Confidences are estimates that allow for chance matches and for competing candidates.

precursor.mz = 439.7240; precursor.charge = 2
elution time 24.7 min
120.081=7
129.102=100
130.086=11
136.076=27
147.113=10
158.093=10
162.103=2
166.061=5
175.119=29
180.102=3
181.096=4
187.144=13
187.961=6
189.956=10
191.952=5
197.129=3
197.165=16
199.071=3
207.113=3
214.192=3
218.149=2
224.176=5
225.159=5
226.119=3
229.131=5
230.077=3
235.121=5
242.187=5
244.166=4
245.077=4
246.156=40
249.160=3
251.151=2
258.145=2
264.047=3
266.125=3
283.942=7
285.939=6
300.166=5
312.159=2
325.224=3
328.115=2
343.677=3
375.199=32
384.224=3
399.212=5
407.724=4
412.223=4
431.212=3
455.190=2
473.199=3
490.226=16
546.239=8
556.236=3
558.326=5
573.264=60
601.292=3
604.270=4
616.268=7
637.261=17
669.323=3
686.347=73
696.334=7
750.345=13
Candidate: KLM(ox)DEAR (99%)
Modifications: oxidation on M3 | Chemical formula: C35H63N11O13S | Monoisotopic mass: 877.4328 Da | Error: +0.8 ppm | Share of listed intensity explained: 50% | Bonds covered: 6 of 6 | Protein: Lipoprotein, putative (TDE_1584, Q73MC5) | Protein positions: 158-164 | Species: Treponema denticola | Order not shown by the fragments: none
Identified fragments: 158.09 y1-NH3, 175.12 y1, 214.19 a2, 224.18 b2-H2O, 225.16 b2-NH3, 229.13 y2-NH3, 242.19 b2, 246.16 y2, 325.22 b3-CH4SO, 375.20 y3, 407.72 prec-CH4SO²⁺, 431.21 prec-NH3²⁺, 473.20 y4-NH3, 490.23 y4, 573.26 y5-CH4SO, 616.27 b5-NH3, 637.26 y5, 686.35 y6-CH4SO, 750.35 y6

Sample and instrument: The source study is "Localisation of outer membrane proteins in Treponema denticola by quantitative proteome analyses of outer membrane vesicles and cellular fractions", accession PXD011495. Sample from Treponema denticola ATCC 35405. Sample conditions: strain: ATCC 35405. The digestion used trypsin. Recorded on Q Exactive.